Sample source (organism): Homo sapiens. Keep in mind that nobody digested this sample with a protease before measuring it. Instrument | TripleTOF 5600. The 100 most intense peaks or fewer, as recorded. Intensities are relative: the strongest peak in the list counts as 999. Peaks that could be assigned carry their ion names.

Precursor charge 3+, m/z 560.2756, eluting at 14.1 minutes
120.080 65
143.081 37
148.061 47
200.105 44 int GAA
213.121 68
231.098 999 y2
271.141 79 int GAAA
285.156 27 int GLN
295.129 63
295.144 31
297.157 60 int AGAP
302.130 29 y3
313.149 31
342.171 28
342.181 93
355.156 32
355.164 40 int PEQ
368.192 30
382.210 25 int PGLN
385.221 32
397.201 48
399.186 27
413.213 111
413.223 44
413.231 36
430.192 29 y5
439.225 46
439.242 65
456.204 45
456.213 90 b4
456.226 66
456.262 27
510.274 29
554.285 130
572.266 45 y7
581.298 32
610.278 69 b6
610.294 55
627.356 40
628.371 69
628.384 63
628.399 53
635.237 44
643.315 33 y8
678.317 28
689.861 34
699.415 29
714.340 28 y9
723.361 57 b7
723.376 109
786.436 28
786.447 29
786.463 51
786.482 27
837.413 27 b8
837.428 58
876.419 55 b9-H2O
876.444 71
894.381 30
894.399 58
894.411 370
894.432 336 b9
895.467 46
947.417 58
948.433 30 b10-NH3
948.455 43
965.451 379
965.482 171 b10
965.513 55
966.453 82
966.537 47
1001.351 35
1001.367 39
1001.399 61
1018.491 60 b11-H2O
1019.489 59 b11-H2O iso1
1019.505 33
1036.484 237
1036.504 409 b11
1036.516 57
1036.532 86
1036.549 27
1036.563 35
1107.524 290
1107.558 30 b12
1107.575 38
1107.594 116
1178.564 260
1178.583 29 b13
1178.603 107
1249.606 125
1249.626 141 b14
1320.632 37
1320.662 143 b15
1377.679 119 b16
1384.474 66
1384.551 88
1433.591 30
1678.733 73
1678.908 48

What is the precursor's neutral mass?
1677.805 Da [(m/z − 1.00728) × 3].

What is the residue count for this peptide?
Residues: 19.

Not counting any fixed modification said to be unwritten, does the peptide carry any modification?
No, there is none to report.

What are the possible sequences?
- TPEQPGLNGAAAAAAGAPD | almost certain